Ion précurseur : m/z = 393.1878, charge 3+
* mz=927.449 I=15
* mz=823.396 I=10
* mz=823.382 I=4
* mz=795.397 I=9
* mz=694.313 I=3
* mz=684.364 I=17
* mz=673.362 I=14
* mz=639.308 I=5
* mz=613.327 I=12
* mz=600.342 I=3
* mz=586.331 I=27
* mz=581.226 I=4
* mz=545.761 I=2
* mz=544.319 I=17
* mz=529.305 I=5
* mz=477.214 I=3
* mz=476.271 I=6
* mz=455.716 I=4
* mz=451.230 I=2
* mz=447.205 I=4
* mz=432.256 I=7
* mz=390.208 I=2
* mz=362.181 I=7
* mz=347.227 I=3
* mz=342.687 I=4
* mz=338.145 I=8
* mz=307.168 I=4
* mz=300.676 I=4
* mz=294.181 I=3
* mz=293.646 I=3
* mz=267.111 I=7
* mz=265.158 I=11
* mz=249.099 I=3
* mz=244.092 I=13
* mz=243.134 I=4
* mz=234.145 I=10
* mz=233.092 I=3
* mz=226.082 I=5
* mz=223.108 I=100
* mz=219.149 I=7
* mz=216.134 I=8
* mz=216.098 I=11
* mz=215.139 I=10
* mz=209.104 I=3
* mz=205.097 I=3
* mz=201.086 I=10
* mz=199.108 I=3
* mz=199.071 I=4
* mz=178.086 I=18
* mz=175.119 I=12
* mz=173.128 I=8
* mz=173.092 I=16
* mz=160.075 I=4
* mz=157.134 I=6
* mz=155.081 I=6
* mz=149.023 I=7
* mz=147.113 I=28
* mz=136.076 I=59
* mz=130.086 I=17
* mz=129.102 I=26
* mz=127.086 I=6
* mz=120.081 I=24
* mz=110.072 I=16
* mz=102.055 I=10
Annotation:
mz,ion
147.11,y1
234.15,y2
347.23,y3
476.27,y4
613.33,y5
307.17,y5(2+)
684.36,y6
342.69,y6(2+)
927.45,y8
545.76,y9(2+)
129.10,y1-18
130.09,y1-17
216.13,y2-18
795.40,y7-18
455.72,y8-17(2+)
233.09,b2-18
223.11,a2
173.09,internal-EA-28
201.09,internal-EA
209.10,internal-AH
215.14,internal-EI-28
216.10,internal-NE-28
226.08,internal-NE-18
243.13,internal-EI
244.09,internal-NE
249.10,internal-HE-18
267.11,internal-HE
338.15,internal-EAH
451.23,internal-AHEI
102.06,imm. E
110.07,imm. H
136.08,imm. Y
Top hit: SYNEAHEISK (0.99)
Modified residues: none | Chemical formula: C50H76N14O19 | Calculated mass: 1176.5411 Da | Mass error: +0.4 ppm | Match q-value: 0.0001 | From protein: 14-3-3 protein gamma-1 (ywhag2, E7F354) | Position in protein: 153-162 | Protein's organism: Danio rerio | Neutral mass: 1176.542 Da

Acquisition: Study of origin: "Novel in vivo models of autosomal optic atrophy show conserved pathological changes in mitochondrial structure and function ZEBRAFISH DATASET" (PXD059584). Derived from Danio rerio. Experimental condition: material: larval heads. Proteins were subjected to digestion with trypsin. Source instrument: Q Exactive. Fragment peaks have been charge-reduced to 1+ wherever their charge could be determined.